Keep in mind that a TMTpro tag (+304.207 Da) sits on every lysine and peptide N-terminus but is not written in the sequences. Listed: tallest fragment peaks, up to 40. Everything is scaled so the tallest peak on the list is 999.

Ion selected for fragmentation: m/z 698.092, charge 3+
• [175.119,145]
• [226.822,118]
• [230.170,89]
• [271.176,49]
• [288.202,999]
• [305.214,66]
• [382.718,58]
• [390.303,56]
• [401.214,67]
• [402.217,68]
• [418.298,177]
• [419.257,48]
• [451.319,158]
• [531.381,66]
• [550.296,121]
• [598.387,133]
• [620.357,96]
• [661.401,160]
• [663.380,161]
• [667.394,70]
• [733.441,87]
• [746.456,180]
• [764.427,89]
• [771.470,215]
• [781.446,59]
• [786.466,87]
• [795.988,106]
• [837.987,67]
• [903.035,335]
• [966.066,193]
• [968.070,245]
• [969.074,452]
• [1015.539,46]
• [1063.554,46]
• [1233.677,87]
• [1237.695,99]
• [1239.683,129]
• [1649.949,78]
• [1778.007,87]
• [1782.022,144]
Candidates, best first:
1. LINKEDAVVVDLR [0.99]
Theoretical neutral mass: 2091.2549 Da | Intensity explained: 48% | Bonds covered: 8 of 12 | Neutral mass: 2091.254 Da | Order not fixed by the main ion series: N3-K4, E5-D6, A7-V8, V10-D11
Assigned peaks: y1 = 175.119, y2 = 288.202, y7 = 771.470, y9 = 1015.539, y11++ = 781.446, y12++ = 837.987, b1 = 418.298, b2 = 531.381, b6++ = 661.401, b8++ = 746.456, b9++ = 795.988, b11++ = 903.035, y2-NH3 = 271.176, a1 = 390.303, whole tag = 305.214
Probable second peptide in the scan: NMLTGQNLESTFK (3+), giving y1 = 451.319, b2 = 550.296, y2 = 598.387, b3 = 663.380, b4 = 764.427, y4 = 786.466, b7 = 1063.554

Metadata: The protein sample was treated with trypsin for digestion. Spectra from Orbitrap Fusion Lumos.